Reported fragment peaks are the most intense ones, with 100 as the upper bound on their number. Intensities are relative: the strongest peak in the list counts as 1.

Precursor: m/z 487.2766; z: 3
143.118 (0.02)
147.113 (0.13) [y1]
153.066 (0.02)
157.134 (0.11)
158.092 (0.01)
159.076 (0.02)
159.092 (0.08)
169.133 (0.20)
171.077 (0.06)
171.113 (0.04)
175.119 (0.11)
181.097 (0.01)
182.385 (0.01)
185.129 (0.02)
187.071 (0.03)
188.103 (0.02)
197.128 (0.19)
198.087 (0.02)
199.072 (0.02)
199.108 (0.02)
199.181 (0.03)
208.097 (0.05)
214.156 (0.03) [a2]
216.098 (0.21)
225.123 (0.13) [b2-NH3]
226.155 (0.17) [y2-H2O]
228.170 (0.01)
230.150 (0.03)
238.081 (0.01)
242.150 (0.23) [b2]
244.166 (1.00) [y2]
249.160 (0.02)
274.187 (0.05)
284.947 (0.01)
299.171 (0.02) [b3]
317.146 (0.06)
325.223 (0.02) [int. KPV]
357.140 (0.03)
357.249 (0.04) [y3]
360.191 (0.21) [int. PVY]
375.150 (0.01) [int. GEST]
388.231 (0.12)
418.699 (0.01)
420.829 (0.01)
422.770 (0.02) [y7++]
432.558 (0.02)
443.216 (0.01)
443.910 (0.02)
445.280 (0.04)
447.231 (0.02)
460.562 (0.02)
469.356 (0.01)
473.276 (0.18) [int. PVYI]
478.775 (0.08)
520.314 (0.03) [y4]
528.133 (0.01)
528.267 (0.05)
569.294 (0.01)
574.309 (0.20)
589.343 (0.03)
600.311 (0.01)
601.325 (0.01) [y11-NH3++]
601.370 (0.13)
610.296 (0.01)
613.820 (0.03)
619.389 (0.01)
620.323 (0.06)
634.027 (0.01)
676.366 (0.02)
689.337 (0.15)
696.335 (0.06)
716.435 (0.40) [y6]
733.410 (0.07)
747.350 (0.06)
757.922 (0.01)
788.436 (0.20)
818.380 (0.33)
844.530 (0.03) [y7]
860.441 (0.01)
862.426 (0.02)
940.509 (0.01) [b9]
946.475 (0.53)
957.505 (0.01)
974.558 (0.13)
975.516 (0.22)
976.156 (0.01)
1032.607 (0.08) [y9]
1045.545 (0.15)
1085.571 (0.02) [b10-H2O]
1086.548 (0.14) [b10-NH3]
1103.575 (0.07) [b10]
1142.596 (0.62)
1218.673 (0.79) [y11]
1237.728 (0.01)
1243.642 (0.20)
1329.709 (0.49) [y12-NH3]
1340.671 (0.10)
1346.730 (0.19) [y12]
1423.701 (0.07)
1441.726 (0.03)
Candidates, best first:
- LQGESTKPVYIPK - high, 99%
Mods: none
Elemental formula: C67H110N16O20
Calculated monoisotopic mass: 1458.8082 Da
Mass error: -0.2 ppm
Matched intensity: 45%
Backbone bonds with an ion: 10 of 12
Protein: E3 ubiquitin/ISG15 ligase TRIM25 (Trim25, Q61510)
Measured neutral mass: 1458.808 Da

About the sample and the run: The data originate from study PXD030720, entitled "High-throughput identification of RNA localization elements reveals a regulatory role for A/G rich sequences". The sample was sourced from Mus musculus. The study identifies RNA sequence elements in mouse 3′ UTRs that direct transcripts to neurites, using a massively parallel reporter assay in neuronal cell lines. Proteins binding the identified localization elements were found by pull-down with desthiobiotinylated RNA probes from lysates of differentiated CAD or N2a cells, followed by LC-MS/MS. Sample details: material: RNA pull-down eluate from differentiated neuronal cell lysate; extract: desthiobiotinylated RNA affinity purification. Cleavage enzyme: trypsin. Spectra were acquired on Q Exactive HF. Peaks come from MaxQuant's processed lists, in which most multiply charged fragments are given as 1+.